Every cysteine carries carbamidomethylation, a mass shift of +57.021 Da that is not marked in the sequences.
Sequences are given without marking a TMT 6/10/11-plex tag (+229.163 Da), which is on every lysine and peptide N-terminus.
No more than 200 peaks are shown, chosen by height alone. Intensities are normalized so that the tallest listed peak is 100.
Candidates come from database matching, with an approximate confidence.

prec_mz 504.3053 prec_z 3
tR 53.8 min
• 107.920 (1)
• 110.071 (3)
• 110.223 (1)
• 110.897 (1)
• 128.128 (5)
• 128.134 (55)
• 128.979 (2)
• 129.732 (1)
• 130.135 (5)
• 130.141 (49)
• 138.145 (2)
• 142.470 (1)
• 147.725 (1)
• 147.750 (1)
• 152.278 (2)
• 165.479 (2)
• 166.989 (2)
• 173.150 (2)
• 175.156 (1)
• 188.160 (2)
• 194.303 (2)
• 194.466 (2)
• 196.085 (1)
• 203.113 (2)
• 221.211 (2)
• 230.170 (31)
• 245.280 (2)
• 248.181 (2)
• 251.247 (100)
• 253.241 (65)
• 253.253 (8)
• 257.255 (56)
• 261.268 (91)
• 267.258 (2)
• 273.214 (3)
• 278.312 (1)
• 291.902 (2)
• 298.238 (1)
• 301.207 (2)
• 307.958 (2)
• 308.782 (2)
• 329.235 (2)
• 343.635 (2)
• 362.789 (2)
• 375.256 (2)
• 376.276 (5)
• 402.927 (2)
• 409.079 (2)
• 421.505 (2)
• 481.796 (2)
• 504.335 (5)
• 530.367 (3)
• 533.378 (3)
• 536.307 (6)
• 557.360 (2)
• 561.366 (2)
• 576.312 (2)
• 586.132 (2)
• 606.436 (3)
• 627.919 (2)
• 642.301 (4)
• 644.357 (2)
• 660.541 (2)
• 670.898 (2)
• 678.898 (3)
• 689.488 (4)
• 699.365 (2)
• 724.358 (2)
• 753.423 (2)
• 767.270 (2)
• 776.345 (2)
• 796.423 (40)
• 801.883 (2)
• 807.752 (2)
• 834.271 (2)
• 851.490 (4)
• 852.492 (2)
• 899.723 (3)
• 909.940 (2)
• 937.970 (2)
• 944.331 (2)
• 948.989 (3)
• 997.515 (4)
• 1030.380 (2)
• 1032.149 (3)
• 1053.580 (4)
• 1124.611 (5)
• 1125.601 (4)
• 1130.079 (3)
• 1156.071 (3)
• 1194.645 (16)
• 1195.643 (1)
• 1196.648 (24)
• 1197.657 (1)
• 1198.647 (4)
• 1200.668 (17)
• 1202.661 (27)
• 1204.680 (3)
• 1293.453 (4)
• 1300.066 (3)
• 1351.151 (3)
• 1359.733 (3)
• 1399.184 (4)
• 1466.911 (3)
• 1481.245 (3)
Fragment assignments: 376.276 -> y1; 536.307 -> y2; 699.365 -> y3; 796.423 -> y4; 301.207 -> b1; 273.214 -> a1; 230.170 -> tag ion; 128.128 -> reporter ion; 128.134 -> reporter ion; 130.135 -> reporter ion; 130.141 -> reporter ion
Match: AGKPYCK - very likely, 90%
Calculated monoisotopic mass: 1509.8946 Da
Mass error: -0.4 ppm
Share of listed intensity explained: 25%
From protein: LIM domain-binding protein 3 (MGAL_10B062920, A0A8B6DNG4)
Protein positions: 473-479
Species: Mytilus galloprovincialis
Neutral mass: 1509.894 Da
Stretches of unproven order: G2-K3

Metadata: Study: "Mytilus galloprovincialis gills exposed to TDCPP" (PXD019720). Origin (species): Mytilus galloprovincialis. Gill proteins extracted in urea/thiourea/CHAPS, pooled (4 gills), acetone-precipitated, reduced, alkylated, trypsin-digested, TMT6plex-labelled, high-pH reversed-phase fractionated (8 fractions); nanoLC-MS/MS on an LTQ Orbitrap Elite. Sample details: run type: fraction series; material: gills; mixed conditions: control, solvent control (acetone) and TDCPP 10 µg/L at 7 and 28 days; extract: high pH reversed-phase peptide fraction; fraction: fraction 7. The peptides result from digestion with trypsin. Instrument | LTQ Orbitrap Elite.